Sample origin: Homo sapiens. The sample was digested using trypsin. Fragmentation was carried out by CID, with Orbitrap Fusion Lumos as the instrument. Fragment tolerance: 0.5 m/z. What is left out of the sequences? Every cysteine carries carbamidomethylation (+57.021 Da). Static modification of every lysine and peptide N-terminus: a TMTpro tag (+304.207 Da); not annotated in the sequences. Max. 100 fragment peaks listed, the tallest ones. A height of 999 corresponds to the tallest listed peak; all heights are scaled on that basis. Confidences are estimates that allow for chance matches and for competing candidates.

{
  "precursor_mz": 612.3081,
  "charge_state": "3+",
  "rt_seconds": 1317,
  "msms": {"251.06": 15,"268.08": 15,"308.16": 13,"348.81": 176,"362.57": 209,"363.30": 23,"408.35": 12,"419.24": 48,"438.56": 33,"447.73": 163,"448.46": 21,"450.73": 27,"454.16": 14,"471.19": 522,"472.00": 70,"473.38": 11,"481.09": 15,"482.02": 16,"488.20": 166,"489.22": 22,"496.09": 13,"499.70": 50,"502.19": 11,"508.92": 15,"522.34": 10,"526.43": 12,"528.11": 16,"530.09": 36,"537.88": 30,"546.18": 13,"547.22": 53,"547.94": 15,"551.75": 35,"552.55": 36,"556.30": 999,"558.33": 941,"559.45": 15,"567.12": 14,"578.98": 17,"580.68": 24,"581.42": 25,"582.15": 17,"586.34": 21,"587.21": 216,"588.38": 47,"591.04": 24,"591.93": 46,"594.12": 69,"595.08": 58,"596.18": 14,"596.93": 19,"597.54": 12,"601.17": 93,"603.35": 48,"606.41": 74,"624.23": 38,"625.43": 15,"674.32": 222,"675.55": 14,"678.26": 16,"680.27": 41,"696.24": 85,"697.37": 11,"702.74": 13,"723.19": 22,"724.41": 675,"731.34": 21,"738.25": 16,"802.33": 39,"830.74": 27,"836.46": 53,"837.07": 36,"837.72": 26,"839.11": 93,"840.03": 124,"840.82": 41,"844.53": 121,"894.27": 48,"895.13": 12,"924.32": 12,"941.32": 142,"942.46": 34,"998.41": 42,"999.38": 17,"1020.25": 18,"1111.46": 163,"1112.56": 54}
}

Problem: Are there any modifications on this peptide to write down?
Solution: Yes, specifically oxidation on P6 and oxidation on P9.

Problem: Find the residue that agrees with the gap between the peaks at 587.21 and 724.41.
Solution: Observed 137.20, residue mass 137.06, matched to histidine (H).

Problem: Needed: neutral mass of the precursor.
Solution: Neutral mass = 3 × (m/z − 1.00728) = 1833.902 Da.

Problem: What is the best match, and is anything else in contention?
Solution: GPAGHP[Oxidation]GPP[Oxidation]GADGAQGR - 0.90

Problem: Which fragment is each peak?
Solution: b5(2+) (362.57), b6(2+) (419.24), b7(2+) (447.73), y10(2+) (471.19), y5 (488.20), y5+i (489.22), y11(2+) (499.70), y12(2+) (556.30), b10(2+) (581.42), b4 (587.21), b4+i (588.38), y6 (603.35), y7 (674.32), b5 (724.41), y8 (731.34), b15(2+) (802.33), y9 (844.53), y10 (941.32), y10+i (942.46), y11 (998.41), y11+i (999.38), y12 (1111.46), y12+i (1112.56)

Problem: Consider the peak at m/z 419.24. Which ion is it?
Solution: The peak at m/z 419.24 is b6(2+): the first 6 residues (GPAGHP), charge 2+.

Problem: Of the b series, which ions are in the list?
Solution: b4, b5, b6, b7, b10 and b15.

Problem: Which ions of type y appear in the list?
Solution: y5, y6, y7, y8, y9, y10, y11 and y12.

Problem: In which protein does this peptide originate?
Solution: Collagen alpha-3(V) chain (COL5A3, P25940), residues 1106 to 1122.